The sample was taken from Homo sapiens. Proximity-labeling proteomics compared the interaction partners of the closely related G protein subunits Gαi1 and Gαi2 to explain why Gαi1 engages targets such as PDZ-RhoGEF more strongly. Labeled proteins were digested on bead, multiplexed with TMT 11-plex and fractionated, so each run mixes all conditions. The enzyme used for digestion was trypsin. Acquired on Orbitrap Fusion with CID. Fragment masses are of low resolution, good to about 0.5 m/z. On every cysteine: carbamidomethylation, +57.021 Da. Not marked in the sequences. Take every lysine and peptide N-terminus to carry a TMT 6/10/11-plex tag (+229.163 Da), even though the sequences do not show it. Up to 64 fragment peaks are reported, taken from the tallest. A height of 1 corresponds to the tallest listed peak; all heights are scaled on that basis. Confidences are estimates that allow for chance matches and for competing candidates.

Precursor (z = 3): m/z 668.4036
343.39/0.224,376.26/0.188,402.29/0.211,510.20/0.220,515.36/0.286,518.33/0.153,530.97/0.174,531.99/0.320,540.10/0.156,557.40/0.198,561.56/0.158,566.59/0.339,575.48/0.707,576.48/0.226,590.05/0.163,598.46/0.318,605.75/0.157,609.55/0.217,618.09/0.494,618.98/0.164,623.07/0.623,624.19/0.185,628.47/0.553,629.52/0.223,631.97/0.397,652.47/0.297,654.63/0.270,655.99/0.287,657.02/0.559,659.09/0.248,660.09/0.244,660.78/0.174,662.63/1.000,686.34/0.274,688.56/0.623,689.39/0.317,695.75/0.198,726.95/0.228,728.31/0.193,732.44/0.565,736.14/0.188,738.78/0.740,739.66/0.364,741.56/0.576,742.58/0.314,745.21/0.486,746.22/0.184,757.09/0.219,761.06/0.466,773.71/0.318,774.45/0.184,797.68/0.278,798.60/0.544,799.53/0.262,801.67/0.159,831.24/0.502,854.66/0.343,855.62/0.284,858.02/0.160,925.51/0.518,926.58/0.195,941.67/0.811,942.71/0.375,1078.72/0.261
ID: LPTGAQQHSILLLLNR
P(correct): 0.99
Not ruled out: none
Mods: only the fixed ones | Monoisotopic mass: 2002.1890 Da | Protein: General transcription factor 3C polypeptide 1 (GTF3C1, Q12789) | Position in protein: 231-246 | Species: Homo sapiens | Residues whose order the peaks leave open: P2-G4, A5-Q7, N15-R16
Identified fragments: 662.63 [parent-H2O^3], 941.67 [y8], 575.48 [b9^2], 688.56 [b11^2], 741.56 [y6], 628.47 [y5], 925.51 [b7], 831.24 [y15^2], 745.21 [b12^2], 631.97 [b10^2], 942.71 [y8 13C], 854.66 [y7], 531.99 [b8^2], 598.46 [b4], 742.58 [y6 13C], 515.36 [y4], 1078.72 [y9], 343.39 [b1], 629.52 [y5 13C], 402.29 [y3], 926.58 [b7 13C], 736.14 [b12-H2O^2], 858.02 [b14^2], 801.67 [b13^2], 540.10 [y9^2]